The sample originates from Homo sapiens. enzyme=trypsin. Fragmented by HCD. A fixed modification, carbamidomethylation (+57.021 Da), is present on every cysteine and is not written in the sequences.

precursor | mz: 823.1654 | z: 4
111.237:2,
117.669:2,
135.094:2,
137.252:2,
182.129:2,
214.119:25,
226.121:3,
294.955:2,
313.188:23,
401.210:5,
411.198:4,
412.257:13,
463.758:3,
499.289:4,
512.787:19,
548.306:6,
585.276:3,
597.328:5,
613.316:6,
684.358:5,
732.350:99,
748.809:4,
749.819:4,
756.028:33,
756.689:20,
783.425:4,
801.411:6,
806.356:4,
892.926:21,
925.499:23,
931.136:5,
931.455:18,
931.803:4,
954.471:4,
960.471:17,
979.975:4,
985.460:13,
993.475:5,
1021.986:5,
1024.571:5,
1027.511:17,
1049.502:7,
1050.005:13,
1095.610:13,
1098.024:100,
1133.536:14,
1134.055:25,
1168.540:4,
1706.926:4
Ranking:
#1 VNVVSPSLEVAPGAGQGASSSRPDPEPLEEGTR (confidence 0.90)
Modifications: none
Formula: C138H225N41O52
Precursor mass error: +3.1 ppm
Backbone bonds with an ion: 12 of 32
Source protein: Myosin light chain kinase 3 (MYLK3, Q32MK0)
Protein positions: 271-303
Protein's organism: Homo sapiens
Neutral mass: 3288.632 Da
Order not shown by the fragments: V1-N2, P6-E9, G13-A14, G15-Q16, G17-D24, P25-E26, P27-R33
Annotated peaks:
111.237:2 none,
117.669:2 none,
135.094:2 none,
137.252:2 none,
182.129:2 none,
214.119:25 b2,
226.121:3 internal APG,
294.955:2 none,
313.188:23 b3,
401.210:5 y7(2+),
411.198:4 internal PGAGQ,
412.257:13 b4,
463.758:3 none,
499.289:4 b5,
512.787:19 none,
548.306:6 none,
585.276:3 none,
597.328:5 internal PSLEVA,
613.316:6 none,
684.358:5 none,
732.350:99 y22(3+),
748.809:4 none,
749.819:4 none,
756.028:33 y23(3+),
756.689:20 none,
783.425:4 none,
801.411:6 y7,
806.356:4 none,
892.926:21 y17(2+),
925.499:23 b9,
931.136:5 none,
931.455:18 none,
931.803:4 none,
954.471:4 none,
960.471:17 none,
979.975:4 none,
985.460:13 y19(2+),
993.475:5 none,
1021.986:5 none,
1024.571:5 b10,
1027.511:17 y9,
1049.502:7 y21(2+),
1050.005:13 y21(2+) 13C,
1095.610:13 b11,
1098.024:100 y22(2+),
1133.536:14 y23(2+),
1134.055:25 none,
1168.540:4 none,
1706.926:4 none